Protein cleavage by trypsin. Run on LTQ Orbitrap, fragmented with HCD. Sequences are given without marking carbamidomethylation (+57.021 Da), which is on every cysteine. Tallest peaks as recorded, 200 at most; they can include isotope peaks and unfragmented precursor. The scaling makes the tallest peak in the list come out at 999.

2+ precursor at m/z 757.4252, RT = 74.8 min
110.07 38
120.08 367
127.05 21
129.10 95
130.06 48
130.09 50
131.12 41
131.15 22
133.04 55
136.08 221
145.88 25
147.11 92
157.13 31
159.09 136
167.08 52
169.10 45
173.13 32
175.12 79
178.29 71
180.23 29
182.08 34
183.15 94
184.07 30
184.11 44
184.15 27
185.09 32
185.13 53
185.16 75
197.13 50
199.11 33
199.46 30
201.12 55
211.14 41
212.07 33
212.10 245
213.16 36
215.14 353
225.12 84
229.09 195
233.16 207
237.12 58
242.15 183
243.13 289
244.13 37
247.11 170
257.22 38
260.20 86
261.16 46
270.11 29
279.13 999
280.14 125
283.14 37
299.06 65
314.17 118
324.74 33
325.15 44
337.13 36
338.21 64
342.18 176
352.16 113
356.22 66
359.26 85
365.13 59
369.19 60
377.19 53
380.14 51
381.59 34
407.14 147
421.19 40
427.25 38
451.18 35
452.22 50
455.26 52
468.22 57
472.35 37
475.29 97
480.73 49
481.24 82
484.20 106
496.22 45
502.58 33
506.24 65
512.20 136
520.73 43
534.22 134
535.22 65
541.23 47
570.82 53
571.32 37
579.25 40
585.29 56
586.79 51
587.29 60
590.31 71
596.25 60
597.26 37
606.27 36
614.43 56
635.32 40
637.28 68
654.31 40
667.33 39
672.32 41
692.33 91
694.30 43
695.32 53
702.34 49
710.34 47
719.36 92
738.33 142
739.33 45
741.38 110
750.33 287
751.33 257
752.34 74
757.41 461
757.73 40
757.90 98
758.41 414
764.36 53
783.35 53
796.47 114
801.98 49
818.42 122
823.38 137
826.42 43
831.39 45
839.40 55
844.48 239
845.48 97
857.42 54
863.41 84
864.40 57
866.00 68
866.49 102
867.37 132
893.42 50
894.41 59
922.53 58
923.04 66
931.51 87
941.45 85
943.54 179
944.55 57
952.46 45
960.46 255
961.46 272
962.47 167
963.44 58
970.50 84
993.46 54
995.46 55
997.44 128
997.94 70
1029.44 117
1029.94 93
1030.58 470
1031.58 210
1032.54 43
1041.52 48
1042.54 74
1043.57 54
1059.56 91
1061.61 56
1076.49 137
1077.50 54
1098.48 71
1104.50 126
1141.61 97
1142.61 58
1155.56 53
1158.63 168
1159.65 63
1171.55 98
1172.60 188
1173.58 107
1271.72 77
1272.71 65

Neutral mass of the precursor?
Neutral mass: 1512.836 Da; formula: (m/z − 1.00728) × 2.

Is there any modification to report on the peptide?
None.

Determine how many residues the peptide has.
Residue count: 14.

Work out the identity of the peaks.
147.11 is y1+ | 260.20 is y2+ | 359.26 is y3+ | 472.35 is y4+ | 614.43 is y6+ | 844.48 is y8+ | 943.54 is y9+ | 1030.58 is y10+ | 1158.63 is y11+ | 1271.72 is y12+ | 243.13 is b2+ | 356.22 is b3+ | 129.10 is y1-H2O+ | 130.09 is y1-NH3+ | 1141.61 is y11-NH3+ | 570.82 is y11-H2O++ | 225.12 is b2-H2O+ | 338.21 is b3-H2O+ | 215.14 is a2+ | 244.13 is b2+ 13C | 571.32 is y11-H2O++ 13C | 845.48 is y8+ 13C | 1031.58 is y10+ 13C | 1142.61 is y11-NH3+ 13C

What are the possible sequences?
EILQSVDDAAIVIK
Assignment confidence: 0.99

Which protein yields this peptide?
Interleukin enhancer-binding factor 3 (ILF3, Q12906), residues 145 to 158.